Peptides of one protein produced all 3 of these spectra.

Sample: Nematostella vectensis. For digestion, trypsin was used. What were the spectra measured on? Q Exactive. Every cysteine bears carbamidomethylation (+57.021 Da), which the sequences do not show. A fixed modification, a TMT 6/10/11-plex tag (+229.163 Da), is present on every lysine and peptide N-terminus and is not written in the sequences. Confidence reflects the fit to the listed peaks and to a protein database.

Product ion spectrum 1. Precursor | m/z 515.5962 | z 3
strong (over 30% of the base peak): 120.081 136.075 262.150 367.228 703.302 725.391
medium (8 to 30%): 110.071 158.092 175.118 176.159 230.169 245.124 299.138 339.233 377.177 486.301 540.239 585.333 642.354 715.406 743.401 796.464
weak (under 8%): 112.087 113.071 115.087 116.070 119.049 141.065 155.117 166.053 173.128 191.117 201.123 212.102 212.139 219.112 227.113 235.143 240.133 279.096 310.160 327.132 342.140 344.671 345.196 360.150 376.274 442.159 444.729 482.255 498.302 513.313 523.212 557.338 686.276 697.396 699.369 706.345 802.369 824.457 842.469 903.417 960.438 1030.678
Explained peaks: y1 +R 175.12, y2 +S 262.15, y3 +D 377.18, y4 +Y 540.24, y5 +Y 703.30, y6 +V 802.37, y7 +T 903.42, y8 +G 960.44, b1 +H 367.23, b3 +FA 585.33, b4 +G 642.35, b5 +T 743.40, b6 +V 842.47, y1-NH3 158.09, y2-NH3 245.12, y3-NH3 360.15, y4-NH3 523.21, y5-NH3 686.28, b5-H2O 725.39, b6-H2O 824.46, a1 339.23, a2 486.30, a3 557.34, a5 715.41, internal TV-CO 173.13, internal FA-CO 191.12, internal TV 201.12, internal FA 219.11, internal YD 279.10, internal YY-CO 299.14, internal YY 327.13, internal YYD 442.16, H immonium 110.07, R-NH3 immonium 112.09, F immonium 120.08, Y immonium 136.08, intact tag 230.17
Top candidate: HFAGTVYYDSR [99%]

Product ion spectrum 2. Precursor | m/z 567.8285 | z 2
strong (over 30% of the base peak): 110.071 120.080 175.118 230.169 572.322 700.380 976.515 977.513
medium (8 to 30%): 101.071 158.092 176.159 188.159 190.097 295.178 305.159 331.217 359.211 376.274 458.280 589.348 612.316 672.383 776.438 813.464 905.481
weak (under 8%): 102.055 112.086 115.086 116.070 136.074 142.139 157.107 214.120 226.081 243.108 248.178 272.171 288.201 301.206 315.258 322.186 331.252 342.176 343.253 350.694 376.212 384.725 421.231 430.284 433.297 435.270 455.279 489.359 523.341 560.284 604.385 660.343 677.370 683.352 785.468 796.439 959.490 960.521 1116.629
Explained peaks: y1 +R 175.12, y2 +F 322.19, y3 +I 435.27, y5 +NQ 677.37, y6 +V 776.44, b1 +E 359.21, b2 +V 458.28, b3 +N 572.32, b4 +Q 700.38, b5 +I 813.46, y1-H2O 157.11, y1-NH3 158.09, y2-NH3 305.16, y5-NH3 660.34, b4-NH3 683.35, b5-NH3 796.44, a1 331.22, a2 430.28, a4 672.38, a5 785.47, internal VN 214.12, internal NQ 243.11, internal VNQ 342.18, Q immonium 101.07, E immonium 102.06, R-NH3 immonium 112.09, F immonium 120.08, intact tag 230.17
Top candidate: EVNQIFR [99%]

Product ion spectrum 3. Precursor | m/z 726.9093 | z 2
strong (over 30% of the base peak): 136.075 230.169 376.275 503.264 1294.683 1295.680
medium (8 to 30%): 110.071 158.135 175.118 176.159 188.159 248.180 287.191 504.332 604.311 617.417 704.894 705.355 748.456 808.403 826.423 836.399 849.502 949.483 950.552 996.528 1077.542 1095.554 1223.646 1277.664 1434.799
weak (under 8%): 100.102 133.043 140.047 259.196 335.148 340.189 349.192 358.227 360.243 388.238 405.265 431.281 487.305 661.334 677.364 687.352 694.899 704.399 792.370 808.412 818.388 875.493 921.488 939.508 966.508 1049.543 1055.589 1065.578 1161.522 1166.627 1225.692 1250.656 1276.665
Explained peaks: y1 +K 376.28, y2 +Q 504.33, y3 +L 617.42, y4 +M 748.46, y5 +T 849.50, y6 +T 950.55, y7 +D 1065.58, y8 +T 1166.63, b1 +G 287.19, b2 +T 388.24, b3 +D 503.26, b4 +T 604.31, b5 +T 705.36, b6 +M 836.40, b7 +L 949.48, b8 +Q 1077.54, y2-NH3 487.31, b5-H2O 687.35, b6-H2O 818.39, a1 259.20, a2 360.24, a5 677.36, a6 808.40, a7 921.49, a8 1049.54, intact tag 230.17
Top candidate: GTDTTMLQK [99%]

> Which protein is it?
Myosin VIIa (NEMVEDRAFT_v1g122088, A7SKY6).